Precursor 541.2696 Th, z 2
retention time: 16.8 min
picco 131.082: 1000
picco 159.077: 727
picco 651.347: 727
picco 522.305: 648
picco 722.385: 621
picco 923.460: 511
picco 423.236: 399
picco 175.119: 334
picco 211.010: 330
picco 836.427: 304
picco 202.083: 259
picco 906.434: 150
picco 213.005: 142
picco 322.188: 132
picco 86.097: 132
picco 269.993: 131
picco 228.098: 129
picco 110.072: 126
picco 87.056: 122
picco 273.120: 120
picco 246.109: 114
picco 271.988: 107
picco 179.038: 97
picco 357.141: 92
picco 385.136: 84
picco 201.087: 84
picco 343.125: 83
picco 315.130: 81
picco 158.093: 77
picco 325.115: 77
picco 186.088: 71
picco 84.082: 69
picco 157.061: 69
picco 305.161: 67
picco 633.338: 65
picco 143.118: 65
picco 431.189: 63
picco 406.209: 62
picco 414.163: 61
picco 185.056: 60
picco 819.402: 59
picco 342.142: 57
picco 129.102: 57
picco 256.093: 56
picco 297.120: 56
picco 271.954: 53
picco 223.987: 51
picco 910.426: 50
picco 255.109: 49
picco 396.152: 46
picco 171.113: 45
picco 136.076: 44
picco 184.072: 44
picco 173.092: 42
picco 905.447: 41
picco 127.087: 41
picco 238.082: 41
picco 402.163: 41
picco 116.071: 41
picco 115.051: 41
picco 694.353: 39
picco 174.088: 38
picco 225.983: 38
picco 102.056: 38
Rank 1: SASNAEVTFR 99%
Formula: C45H72N14O17
Error: +4.3 ppm
Bond coverage: 8 of 9
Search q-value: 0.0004
Protein match: Uncharacterized protein (NITINOP_2434, A0A0S4KW47)
Protein's organism: Candidatus Nitrospira
Neutral mass: 1080.525 Da
Order not shown by the fragments: S1-A2
Annotated peaks: 87.056 is immonium N; 102.056 is immonium E; 131.082 is a2; 158.093 is y1-NH3; 159.077 is b2; 173.092 is internal AE-CO; 174.088 is internal SN-CO; 175.119 is y1; 184.072 is internal SN-H2O; 186.088 is internal NA; 201.087 is internal AE; 202.083 is internal SN; 228.098 is b3-H2O; 246.109 is b3; 255.109 is internal ASN-H2O; 273.120 is internal ASN; 297.120 is internal NAE-H2O; 305.161 is y2-NH3; 315.130 is internal NAE; 322.188 is y2; 342.142 is b4-H2O; 343.125 is b4-NH3; 402.163 is internal SNAE; 406.209 is y3-NH3; 414.163 is b5-NH3; 423.236 is y3; 431.189 is b5; 522.305 is y4; 633.338 is y5-H2O; 651.347 is y5; 722.385 is y6; 819.402 is y7-NH3; 836.427 is y7; 905.447 is y8-H2O; 906.434 is y8-NH3; 923.460 is y8

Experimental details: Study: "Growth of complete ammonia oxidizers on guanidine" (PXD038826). Sample from Candidatus Nitrospira inopinata. Proteomics of the comammox bacterium Nitrospira inopinata grown on guanidine or ammonium as sole substrate. The design compares protein expression between the two substrate treatments, with replicate cultures. Enzyme: trypsin. The spectra come from Q Exactive HF, and fragmentation was by HCD.